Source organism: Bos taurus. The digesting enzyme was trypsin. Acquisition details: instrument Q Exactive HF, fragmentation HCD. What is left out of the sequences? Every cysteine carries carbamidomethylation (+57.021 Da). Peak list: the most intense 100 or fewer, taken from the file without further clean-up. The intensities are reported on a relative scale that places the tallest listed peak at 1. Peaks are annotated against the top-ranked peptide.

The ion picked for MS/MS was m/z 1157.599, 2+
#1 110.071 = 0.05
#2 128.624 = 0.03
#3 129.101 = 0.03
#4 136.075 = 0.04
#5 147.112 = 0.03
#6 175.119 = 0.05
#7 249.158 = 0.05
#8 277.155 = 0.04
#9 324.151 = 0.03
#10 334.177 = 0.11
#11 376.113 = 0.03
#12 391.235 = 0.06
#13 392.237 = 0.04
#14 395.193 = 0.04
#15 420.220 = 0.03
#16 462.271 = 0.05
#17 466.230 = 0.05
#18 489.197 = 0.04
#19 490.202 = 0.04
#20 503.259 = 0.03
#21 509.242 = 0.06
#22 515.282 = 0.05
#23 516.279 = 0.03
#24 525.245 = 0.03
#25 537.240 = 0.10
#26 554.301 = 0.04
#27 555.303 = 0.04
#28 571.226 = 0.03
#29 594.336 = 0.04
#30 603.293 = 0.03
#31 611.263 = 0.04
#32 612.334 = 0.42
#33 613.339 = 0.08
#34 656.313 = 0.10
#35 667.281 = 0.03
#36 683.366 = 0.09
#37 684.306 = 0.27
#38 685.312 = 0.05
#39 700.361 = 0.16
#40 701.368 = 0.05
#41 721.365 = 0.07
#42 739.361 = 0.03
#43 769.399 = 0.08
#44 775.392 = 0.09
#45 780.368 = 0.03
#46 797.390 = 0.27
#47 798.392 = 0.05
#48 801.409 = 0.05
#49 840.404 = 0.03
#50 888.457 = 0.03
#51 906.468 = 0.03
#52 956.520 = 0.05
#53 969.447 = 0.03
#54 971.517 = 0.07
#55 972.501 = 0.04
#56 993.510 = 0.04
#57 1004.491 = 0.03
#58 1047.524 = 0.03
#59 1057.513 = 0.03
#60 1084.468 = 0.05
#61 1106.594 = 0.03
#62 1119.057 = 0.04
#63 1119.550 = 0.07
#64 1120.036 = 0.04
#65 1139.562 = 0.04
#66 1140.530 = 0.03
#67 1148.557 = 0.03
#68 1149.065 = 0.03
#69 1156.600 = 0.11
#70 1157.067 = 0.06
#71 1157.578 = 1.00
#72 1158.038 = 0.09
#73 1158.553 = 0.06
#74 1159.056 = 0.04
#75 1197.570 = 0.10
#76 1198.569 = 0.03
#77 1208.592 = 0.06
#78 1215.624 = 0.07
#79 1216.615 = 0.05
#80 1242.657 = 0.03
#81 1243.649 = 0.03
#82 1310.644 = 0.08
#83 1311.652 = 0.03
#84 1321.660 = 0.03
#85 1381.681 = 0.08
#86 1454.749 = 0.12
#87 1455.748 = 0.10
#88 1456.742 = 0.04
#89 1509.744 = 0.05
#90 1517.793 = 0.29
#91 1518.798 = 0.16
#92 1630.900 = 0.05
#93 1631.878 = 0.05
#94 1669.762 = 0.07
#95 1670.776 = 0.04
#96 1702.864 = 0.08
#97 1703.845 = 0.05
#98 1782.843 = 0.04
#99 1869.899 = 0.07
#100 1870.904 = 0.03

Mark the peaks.
y1 +K = 147.112, y5 = 515.282, y6 +P = 612.334, y7 +A = 683.366, y10 +GTY = 1004.491, y12 +GF = 1208.592, y13 +L = 1321.660, y15 +PV = 1517.793, y16 +I = 1630.900, b5 = 537.240, b6 +F = 684.306, b7 +I = 797.390, b9 +PV = 993.510, b10 +L = 1106.594, b16 = 1702.864, y1-H2O = 129.101, b6-NH3 = 667.281, b7-NH3 = 780.368, a5 = 509.242, a6 = 656.313, a7 = 769.399, internal PPE = 324.151, internal APPE = 395.193, internal PPEAA = 466.230, H immonium = 110.071, Y immonium = 136.075, y6 isotope = 613.339, b6 isotope = 685.312, b7 isotope = 798.392, y15 isotope = 1518.798

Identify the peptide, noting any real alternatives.
LNDGHFIPVLGFGTYAPPEAAK (0.99)
Probably co-isolated: LYGISLCQAILDETKGDYEK, 2+, precursor 1158.58. Ions: b2 = 277.155, b3 = 334.177, y5 = 611.263, y6 = 739.361, y7 = 840.404, y8 = 969.447, y9 = 1084.468, y11 = 1310.644, y12 = 1381.681, y13 = 1509.744, y14 = 1669.762, y15 = 1782.843